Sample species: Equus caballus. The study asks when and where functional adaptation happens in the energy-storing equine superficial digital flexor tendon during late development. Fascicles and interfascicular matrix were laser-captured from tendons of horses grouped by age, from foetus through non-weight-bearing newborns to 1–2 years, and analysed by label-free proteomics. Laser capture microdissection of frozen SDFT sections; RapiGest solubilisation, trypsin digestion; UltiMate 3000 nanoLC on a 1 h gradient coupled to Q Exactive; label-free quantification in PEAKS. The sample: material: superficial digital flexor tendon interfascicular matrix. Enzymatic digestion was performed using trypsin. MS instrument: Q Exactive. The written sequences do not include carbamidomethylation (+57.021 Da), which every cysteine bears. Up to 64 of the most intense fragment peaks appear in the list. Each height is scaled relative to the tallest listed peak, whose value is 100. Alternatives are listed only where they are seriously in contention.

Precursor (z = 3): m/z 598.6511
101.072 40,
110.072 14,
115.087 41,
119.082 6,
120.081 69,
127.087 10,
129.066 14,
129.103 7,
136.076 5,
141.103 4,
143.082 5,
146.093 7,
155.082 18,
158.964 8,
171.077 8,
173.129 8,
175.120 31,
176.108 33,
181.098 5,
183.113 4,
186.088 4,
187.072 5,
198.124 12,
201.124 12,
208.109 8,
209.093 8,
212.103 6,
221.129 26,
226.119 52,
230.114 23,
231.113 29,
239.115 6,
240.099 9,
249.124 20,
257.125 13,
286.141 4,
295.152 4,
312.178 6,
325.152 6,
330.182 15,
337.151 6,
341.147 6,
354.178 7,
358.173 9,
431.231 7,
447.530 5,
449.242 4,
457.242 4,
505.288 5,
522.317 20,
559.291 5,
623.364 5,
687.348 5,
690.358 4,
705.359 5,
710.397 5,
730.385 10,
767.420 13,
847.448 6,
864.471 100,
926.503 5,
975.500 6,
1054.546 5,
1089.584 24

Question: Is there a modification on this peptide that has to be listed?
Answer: No.

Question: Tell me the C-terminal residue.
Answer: Arginine, i.e. R.

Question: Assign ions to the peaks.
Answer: 175.120 = y1; 312.178 = y2; 522.317 = y4; 623.364 = y5; 710.397 = y6; 767.420 = y7; 864.471 = y8; 1089.584 = y10; 249.124 = b2; 449.242 = b4; 705.359 = b6; 295.152 = y2-NH3; 505.288 = y4-NH3; 847.448 = y8-NH3; 975.500 = y9-NH3; 231.113 = b2-H2O; 330.182 = b3-H2O; 431.231 = b4-H2O; 559.291 = b5-H2O; 687.348 = b6-H2O; 221.129 = a2; 127.087 = PG-CO internal; 155.082 = PG internal; 173.129 = TV-CO internal; 183.113 = TV-H2O internal; 198.124 = QP-CO internal; 201.124 = TV internal; 212.103 = TQ-H2O internal; 226.119 = QP internal; 230.114 = TQ internal; 257.125 = QQ internal; 286.141 = STP internal; 354.178 = QQP internal; 358.173 = TQQ internal; 457.242 = VTQQ internal; 101.072 = imm Q; 110.072 = imm H; 120.081 = imm F

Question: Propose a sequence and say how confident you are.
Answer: FTVTQQPQPGSTPLHR
ID confidence: confident

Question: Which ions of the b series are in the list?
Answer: b2, b4 and b6.